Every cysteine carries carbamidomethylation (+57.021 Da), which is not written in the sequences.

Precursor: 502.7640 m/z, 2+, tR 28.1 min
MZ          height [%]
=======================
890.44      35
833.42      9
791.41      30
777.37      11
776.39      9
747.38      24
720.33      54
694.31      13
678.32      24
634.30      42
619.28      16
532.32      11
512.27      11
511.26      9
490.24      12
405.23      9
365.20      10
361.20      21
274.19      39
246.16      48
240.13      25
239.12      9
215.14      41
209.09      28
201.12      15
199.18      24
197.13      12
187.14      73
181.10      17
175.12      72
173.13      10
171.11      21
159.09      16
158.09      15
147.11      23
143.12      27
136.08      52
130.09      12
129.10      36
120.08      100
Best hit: GSLINDMVR
How sure: high
Modifications: none; Formula: C41H73N13O14S; Precursor mass error: +1.4 ppm; Matched intensity: 21%; Bonds covered: 5 of 8; Organism: Gallus gallus; Precursor neutral mass: 1003.513 Da
Fragment matches: 175.12 (y(1)) | 634.30 (y(5)) | 274.19 (y(2)) | 240.13 (b(3)-H2O) | 747.38 (y(6)) | 158.09 (y(1)-NH3) | 405.23 (y(3))

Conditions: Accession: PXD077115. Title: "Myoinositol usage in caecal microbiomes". Species: Gallus gallus. Sample conditions: material: enrichment culture cell pellet from caecal digesta; treatment: 13C-labelled myo-inositol, 1 mM; dose: 1 mM; time: 8 hour incubation; medium: anaerobic minimal medium, 39 °C. Proteins were proteolysed with trypsin. Data were collected with HCD fragmentation on Q Exactive HF.